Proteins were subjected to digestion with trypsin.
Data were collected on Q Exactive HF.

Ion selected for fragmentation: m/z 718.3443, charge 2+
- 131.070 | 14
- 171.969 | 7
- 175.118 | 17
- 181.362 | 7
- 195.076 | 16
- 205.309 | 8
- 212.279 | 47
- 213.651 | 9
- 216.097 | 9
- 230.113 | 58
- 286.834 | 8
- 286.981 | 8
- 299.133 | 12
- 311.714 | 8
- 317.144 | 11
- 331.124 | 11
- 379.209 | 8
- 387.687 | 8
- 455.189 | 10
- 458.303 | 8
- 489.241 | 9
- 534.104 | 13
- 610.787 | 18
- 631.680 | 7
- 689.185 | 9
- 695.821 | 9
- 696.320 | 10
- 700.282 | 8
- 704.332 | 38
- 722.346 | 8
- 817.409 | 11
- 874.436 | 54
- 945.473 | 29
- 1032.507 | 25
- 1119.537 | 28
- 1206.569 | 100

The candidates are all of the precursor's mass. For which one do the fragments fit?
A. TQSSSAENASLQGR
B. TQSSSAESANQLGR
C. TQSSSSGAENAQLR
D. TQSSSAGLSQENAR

Select D (TQSSSAGLSQENAR). b and y ion matches: 8 for A, 8 for B, 7 for C and 11 for D.

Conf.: 99%
Peaks accounted for: y1 175.118, y4 489.241, y6 704.332, y7 817.409, y8 874.436, y9 945.473, y10 1032.507, y11 1119.537, y12 1206.569, b2 230.113, b3 317.144, b3-18 299.133, int. QS 216.097